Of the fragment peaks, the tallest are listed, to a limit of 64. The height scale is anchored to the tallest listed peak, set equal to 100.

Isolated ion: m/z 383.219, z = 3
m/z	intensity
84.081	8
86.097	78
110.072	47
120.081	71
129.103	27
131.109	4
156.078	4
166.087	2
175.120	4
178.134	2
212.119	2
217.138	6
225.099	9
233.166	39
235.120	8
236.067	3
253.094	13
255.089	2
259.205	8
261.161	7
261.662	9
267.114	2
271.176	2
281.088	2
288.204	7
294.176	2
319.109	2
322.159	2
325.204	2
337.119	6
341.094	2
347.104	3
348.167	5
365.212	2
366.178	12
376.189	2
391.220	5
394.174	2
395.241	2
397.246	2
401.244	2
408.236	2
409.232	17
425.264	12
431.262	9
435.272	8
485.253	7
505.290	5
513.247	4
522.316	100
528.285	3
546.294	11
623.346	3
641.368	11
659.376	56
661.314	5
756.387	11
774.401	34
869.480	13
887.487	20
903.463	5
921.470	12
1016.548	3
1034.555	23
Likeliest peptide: LFLDHPHRL
Reliability: confident, 99%
Not ruled out: none found
Modifications: none
Intensity explained: 75%
Protein: Stalled ribosome sensor GCN1 (GCN1, Q92616)
Location: 549-557
Observed mass: 1146.635 Da
Order not shown by the fragments: none
Assignments: [(288.204, "y2"), (425.264, "y3"), (522.316, "y4"), (261.662, "y4(2+)"), (659.376, "y5"), (774.401, "y6"), (887.487, "y7"), (1034.555, "y8"), (261.161, "b2"), (1016.548, "b8"), (271.176, "y2-NH3"), (408.236, "y3-NH3"), (505.290, "y4-NH3"), (756.387, "y6-H2O"), (869.480, "y7-H2O"), (233.166, "a2"), (225.099, "internal DH-CO"), (235.120, "internal HP"), (253.094, "internal DH"), (366.178, "internal LDH"), (376.189, "internal FLD"), (391.220, "internal PHR"), (513.247, "internal FLDH"), (86.097, "imm. L/I"), (110.072, "imm. H"), (120.081, "imm. F")]

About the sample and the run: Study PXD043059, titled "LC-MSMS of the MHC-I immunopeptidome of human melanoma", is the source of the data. In terms of species, the sample is from Homo sapiens. Conditions of this sample: extract: MHC class I immunoprecipitated peptides. The workflow contained no protease digestion step. Data acquired on orbitrap.